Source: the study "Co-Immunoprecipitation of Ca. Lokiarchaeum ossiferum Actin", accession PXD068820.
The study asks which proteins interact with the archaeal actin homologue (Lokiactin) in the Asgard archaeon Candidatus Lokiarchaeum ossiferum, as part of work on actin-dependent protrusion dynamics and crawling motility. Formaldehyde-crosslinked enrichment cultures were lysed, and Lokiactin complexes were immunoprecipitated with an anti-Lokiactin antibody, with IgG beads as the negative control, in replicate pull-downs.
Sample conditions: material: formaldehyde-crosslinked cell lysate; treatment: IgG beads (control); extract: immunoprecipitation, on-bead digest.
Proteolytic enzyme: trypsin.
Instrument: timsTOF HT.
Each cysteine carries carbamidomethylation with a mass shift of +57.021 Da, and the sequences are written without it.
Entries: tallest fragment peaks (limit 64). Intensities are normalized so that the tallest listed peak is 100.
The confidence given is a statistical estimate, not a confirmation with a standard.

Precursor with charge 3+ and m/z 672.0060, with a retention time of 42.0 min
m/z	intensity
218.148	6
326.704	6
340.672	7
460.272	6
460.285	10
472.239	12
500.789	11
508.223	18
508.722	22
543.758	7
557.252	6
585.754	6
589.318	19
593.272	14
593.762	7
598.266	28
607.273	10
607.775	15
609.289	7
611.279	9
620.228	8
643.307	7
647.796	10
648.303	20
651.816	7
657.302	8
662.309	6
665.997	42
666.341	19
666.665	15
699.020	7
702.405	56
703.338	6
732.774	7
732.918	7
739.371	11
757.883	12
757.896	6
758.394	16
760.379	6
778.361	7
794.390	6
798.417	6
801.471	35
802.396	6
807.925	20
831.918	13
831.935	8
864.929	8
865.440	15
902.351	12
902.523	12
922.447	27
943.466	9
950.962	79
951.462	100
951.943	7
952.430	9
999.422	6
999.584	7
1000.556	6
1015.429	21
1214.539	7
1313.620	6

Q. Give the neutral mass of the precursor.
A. 2012.996 Da = 3 × (m/z − 1.00728).

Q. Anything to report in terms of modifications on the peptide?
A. No modifications to list.

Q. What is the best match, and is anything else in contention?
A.
1. LGDDVERDDPTVLELEAK, 99%

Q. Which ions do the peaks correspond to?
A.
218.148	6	y2
326.704	6	?
340.672	7	?
460.272	6	y4
460.285	10	?
472.239	12	?
500.789	11	?
508.223	18	b9²⁺
508.722	22	b9²⁺ 13C
543.758	7	?
557.252	6	?
585.754	6	?
589.318	19	y5
593.272	14	?
593.762	7	?
598.266	28	b11-H2O²⁺
607.273	10	b11²⁺
607.775	15	b11²⁺ 13C
609.289	7	?
611.279	9	b6-H2O
620.228	8	?
643.307	7	?
647.796	10	b12-H2O²⁺
648.303	20	b12-NH3²⁺
651.816	7	?
657.302	8	?
662.309	6	?
665.997	42	parent-H2O³⁺
666.341	19	parent-NH3³⁺
666.665	15	?
699.020	7	?
702.405	56	y6
703.338	6	?
732.774	7	?
732.918	7	?
739.371	11	?
757.883	12	y13²⁺
757.896	6	?
758.394	16	?
760.379	6	?
778.361	7	?
794.390	6	?
798.417	6	y14-H2O²⁺
801.471	35	y7
802.396	6	?
807.925	20	?
831.918	13	?
831.935	8	?
864.929	8	y15²⁺
865.440	15	?
902.351	12	?
902.523	12	y8
922.447	27	y16²⁺
943.466	9	?
950.962	79	y17²⁺
951.462	100	y17²⁺ 13C
951.943	7	?
952.430	9	?
999.422	6	?
999.584	7	y9
1000.556	6	?
1015.429	21	b9
1214.539	7	?
1313.620	6	?

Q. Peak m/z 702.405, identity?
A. The peak at m/z 702.405 is y6: the last 6 residues (LELEAK), charge 1+.

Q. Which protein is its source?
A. Aromatic amino acid beta-eliminating lyase/threonine aldolase domain-containing protein (NEF87_003467, A0ABY6HXV7), residues 30 to 47.